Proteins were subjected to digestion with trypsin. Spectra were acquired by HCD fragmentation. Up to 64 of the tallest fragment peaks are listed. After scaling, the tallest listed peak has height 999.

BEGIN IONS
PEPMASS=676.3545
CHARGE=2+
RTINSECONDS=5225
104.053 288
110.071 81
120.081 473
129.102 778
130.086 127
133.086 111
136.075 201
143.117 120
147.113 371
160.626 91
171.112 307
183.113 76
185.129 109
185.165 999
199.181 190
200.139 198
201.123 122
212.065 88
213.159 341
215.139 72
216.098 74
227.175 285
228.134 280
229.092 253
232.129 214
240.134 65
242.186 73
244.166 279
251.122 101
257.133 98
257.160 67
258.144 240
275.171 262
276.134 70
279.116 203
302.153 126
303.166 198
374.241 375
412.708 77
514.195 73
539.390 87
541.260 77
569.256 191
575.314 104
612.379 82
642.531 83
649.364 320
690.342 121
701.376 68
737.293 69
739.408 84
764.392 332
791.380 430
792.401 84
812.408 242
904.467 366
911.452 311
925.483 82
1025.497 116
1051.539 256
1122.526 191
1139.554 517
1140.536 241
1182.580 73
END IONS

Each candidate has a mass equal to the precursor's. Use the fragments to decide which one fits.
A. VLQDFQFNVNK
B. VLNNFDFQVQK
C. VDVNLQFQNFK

B.

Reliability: 0.99
Ions assigned:
| m/z | ion |
|---|---|
| 147.113 | y1 |
| 275.171 | y2 |
| 374.241 | y3 |
| 649.364 | y5 |
| 764.392 | y6 |
| 911.452 | y7 |
| 1025.497 | y8 |
| 1139.554 | y9 |
| 213.159 | b2 |
| 129.102 | y1-H2O |
| 130.086 | y1-NH3 |
| 257.160 | y2-H2O |
| 258.144 | y2-NH3 |
| 1122.526 | y9-NH3 |
| 185.165 | a2 |
| 120.081 | imm. F |